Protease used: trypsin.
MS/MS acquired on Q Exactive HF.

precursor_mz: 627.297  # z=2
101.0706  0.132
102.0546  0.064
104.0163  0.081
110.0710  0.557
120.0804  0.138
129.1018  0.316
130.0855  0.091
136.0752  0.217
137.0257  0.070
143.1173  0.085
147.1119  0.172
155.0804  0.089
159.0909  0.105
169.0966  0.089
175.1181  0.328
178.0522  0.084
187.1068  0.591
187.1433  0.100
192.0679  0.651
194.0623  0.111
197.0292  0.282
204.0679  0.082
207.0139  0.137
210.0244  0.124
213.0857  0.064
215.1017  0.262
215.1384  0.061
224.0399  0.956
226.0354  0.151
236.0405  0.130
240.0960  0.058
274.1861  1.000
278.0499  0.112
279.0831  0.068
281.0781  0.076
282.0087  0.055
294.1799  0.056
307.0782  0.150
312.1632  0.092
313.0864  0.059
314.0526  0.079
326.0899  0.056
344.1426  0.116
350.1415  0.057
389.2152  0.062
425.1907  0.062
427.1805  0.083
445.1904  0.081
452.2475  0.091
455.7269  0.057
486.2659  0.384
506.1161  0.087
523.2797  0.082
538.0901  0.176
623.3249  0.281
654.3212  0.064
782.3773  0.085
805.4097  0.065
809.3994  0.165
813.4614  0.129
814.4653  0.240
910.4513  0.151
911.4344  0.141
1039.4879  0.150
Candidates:
1) DVETWHPDVR [very strong]
Formula: C55H80N16O18
Bond coverage: 8 of 9
Neutral mass: 1252.579 Da
Order not fixed by the main ion series: D1-V2
Interpreted peaks: y1 at 175.1181, y2 at 274.1861, y3 at 389.2152, y4 at 486.2659, y5 at 623.3249, y5^2 at 312.1632, y6 at 809.3994, y7 at 910.4513, y7^2 at 455.7269, y8 at 1039.4879, b2 at 215.1017, b3 at 344.1426, b4 at 445.1904, b4-H2O at 427.1805, a2 at 187.1068, PD internal at 213.0857, HPD internal at 350.1415, TWH internal at 425.1907, imm(E) at 102.0546, imm(H) at 110.0710, imm(W) at 159.0909